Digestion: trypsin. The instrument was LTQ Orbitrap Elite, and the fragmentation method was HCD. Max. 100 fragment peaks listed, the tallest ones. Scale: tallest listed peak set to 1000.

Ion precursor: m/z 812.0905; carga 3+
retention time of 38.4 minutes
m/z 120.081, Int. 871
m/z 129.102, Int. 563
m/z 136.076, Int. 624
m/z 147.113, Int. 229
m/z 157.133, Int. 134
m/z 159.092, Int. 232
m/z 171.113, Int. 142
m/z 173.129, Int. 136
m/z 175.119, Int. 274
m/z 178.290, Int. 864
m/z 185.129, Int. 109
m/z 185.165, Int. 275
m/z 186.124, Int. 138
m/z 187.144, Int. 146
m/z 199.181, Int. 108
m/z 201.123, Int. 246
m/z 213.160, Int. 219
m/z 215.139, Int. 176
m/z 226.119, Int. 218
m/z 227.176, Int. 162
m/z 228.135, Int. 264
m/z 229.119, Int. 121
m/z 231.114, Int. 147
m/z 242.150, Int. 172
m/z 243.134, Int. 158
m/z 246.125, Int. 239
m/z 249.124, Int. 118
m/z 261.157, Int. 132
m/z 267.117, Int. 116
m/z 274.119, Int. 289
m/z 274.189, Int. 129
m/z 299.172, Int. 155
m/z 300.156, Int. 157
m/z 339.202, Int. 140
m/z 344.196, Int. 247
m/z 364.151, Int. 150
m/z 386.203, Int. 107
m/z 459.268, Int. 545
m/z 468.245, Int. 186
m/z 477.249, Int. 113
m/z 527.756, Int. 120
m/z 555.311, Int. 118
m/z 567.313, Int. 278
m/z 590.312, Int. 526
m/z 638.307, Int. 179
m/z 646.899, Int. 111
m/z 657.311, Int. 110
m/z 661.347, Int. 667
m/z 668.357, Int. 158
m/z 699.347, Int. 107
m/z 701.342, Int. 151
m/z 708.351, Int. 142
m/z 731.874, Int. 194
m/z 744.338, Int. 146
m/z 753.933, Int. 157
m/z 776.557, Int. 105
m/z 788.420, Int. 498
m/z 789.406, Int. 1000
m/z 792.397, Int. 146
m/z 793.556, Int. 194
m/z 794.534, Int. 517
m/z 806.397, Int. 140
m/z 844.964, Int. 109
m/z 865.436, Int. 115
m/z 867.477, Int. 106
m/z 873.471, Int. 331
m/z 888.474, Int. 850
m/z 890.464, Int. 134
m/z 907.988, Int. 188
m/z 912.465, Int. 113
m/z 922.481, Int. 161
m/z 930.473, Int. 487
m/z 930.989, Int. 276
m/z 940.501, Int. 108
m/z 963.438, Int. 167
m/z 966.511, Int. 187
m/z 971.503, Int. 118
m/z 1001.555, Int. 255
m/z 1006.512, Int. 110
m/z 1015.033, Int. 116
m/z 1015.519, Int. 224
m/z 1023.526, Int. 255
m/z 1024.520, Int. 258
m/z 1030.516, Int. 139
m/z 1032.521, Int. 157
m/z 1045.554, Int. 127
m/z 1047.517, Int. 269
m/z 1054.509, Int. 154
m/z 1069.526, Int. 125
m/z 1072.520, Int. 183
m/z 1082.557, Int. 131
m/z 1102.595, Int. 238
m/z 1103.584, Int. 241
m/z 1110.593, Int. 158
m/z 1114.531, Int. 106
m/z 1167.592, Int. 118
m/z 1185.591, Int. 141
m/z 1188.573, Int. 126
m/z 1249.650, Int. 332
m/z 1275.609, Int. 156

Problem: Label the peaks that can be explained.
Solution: 175.119 -> y1+; 274.189 -> y2+; 459.268 -> y4+; 590.312 -> y5+; 661.347 -> y6+; 789.406 -> y7+; 888.474 -> y8+; 1001.555 -> y9+; 1102.595 -> y10+; 274.119 -> b2+; 744.338 -> b6+; 1072.520 -> b9+; 1185.591 -> b10+; 1054.509 -> b9-H2O+; 1167.592 -> b10-H2O+; 246.125 -> a2+; 299.172 -> int VQA; 120.081 -> immonium F; 159.092 -> immonium W

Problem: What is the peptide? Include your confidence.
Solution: {"SWQDNIQTVLFTLVQAMGQVR": "99%"}

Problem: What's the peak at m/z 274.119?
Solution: The signal at m/z 274.119 corresponds to b2+, namely the first 2 residues (SW), charge 1+.

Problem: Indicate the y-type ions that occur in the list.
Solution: y1, y2, y4, y5, y6, y7, y8, y9 and y10.

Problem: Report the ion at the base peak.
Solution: m/z 789.406 is identified as y7+, representing the last 7 residues (QAMGQVR), charge 1+.